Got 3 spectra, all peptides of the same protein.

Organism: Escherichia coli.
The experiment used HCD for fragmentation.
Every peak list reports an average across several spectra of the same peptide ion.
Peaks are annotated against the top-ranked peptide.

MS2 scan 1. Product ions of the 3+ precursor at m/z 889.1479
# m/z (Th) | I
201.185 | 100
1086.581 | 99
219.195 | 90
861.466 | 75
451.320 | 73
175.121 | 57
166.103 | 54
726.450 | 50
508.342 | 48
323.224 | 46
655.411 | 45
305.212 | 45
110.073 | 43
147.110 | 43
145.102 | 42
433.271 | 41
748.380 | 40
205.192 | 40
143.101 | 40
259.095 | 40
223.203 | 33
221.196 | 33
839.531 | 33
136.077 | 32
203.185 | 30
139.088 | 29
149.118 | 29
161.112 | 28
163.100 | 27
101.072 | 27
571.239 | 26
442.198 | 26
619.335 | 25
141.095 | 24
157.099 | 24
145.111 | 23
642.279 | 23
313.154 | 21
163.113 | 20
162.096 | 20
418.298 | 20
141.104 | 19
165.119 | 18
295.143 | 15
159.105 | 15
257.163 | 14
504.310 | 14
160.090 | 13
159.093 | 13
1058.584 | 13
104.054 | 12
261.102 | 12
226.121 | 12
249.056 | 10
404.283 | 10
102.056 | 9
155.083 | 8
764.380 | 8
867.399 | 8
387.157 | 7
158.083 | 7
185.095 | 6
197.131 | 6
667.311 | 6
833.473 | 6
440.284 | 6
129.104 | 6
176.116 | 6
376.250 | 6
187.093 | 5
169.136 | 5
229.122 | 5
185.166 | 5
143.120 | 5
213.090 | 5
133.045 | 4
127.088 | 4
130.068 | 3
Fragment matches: 451.320 -> y1, 508.342 -> y2, 655.411 -> y3, 726.450 -> y4, 839.531 -> y5, 433.271 -> b1, 504.310 -> b2, 619.335 -> b3, 748.380 -> b4, 861.466 -> b5, 1086.581 -> b8, 833.473 -> a5, 1058.584 -> a8, 226.121 -> PGA internal, 295.143 -> PSQ-H2O internal, 313.154 -> PSQ internal, 387.157 -> QEE internal, 442.198 -> PSQE internal, 571.239 -> PSQEE internal, 642.279 -> PSQEEA internal, 101.072 -> imm Q, 102.056 -> imm E, 305.212 -> intact tag
Proposed sequence: (+304.21)-QAN(+0.98)ELPGAPSQEEAVIAFGK(+304.21) 0.99

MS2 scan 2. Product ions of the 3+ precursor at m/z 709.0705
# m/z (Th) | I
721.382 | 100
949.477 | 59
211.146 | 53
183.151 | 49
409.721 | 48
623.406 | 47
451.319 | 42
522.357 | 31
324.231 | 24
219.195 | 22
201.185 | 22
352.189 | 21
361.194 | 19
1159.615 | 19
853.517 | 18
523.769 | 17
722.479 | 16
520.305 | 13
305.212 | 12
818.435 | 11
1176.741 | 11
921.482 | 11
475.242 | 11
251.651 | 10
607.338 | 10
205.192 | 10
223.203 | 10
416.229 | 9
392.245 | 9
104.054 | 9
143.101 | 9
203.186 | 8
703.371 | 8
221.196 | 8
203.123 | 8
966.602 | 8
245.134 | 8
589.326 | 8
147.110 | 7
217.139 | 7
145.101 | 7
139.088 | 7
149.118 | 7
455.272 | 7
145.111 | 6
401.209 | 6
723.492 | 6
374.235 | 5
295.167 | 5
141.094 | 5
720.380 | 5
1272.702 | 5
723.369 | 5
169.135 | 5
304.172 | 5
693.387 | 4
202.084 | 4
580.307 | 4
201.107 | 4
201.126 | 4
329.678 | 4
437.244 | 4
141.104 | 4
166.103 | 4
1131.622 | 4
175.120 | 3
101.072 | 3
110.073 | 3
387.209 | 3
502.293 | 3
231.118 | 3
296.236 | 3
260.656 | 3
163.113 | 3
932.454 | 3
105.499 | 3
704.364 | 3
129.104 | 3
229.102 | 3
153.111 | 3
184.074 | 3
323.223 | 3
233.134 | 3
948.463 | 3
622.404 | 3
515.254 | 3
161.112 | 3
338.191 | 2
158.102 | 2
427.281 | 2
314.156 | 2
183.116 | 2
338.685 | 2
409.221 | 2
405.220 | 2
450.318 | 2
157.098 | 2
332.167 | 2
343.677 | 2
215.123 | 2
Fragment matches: 451.319 -> y1, 522.357 -> y2, 623.406 -> y3, 722.479 -> y4, 853.517 -> y5, 966.602 -> y6, 1176.741 -> y8, 392.245 -> b1, 520.305 -> b2, 607.338 -> b3, 721.382 -> b4, 818.435 -> b5, 949.477 -> b6, 1159.615 -> b8, 1272.702 -> b9, 502.293 -> b2-H2O, 589.326 -> b3-H2O, 932.454 -> b6-NH3, 693.387 -> a4, 921.482 -> a6, 1131.622 -> a8, 183.116 -> VT-H2O internal, 183.151 -> PI-CO internal, 184.074 -> SN-H2O internal, 201.107 -> PM-CO internal, 201.126 -> VT internal, 202.084 -> SN internal, 203.123 -> MV-CO internal, 211.146 -> PI internal, 217.139 -> IM-CO internal, 229.102 -> PM internal, 231.118 -> MV internal, 245.134 -> IM internal, 314.156 -> MVT-H2O internal, 324.231 -> PII internal, 332.167 -> MVT internal, 455.272 -> MPII internal, 101.072 -> imm Q, 104.054 -> imm M, 305.212 -> intact tag, 723.492 -> y4 iso1
Proposed sequence: (+304.21)-SQSNPMPIIMVTAK(+304.21) 0.99

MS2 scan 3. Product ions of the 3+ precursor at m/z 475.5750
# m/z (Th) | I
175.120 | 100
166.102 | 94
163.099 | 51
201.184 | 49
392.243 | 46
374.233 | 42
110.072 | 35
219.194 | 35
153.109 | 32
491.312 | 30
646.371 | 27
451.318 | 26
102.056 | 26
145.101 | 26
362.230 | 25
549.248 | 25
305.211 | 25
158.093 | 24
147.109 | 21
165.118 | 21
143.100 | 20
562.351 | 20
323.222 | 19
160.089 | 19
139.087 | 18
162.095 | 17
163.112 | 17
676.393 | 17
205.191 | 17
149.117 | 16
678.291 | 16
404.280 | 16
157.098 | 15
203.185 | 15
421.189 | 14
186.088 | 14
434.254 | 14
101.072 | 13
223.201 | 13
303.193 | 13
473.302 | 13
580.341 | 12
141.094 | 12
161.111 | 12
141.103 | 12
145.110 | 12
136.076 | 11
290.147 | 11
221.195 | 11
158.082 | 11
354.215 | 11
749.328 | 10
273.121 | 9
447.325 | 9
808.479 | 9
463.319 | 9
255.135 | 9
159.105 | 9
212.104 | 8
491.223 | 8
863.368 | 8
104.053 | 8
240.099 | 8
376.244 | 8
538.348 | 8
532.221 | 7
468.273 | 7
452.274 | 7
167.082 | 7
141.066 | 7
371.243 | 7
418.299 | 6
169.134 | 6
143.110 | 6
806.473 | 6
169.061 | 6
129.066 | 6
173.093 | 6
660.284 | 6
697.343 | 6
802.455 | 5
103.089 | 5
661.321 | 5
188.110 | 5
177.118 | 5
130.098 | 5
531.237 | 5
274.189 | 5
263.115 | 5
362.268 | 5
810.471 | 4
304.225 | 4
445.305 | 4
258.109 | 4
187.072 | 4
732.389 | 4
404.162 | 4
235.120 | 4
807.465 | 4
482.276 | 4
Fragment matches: 175.120 -> y1, 290.147 -> y2, 421.189 -> y3, 549.248 -> y4, 678.291 -> y5, 749.328 -> y6, 863.368 -> y7, 392.243 -> b1, 491.312 -> b2, 562.351 -> b3, 676.393 -> b4, 158.093 -> y1-NH3, 273.121 -> y2-NH3, 404.162 -> y3-NH3, 531.237 -> y4-H2O, 532.221 -> y4-NH3, 660.284 -> y5-H2O, 473.302 -> b2-H2O, 463.319 -> a2, 101.072 -> imm Q, 102.056 -> imm E, 104.053 -> imm M, 305.211 -> intact tag
Proposed sequence: (+304.21)-SVANAEQMDR 0.99

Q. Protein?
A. DNA-binding dual transcriptional regulator OmpR (ompR, P0AA16).

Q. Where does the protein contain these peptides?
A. SVANAEQMDR (33-42), SQSNPMPIIMVTAK (72-85), QANELPGAPSQEEAVIAFGK (123-142).

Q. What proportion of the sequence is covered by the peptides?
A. A total of 44 of 239 residues (18%).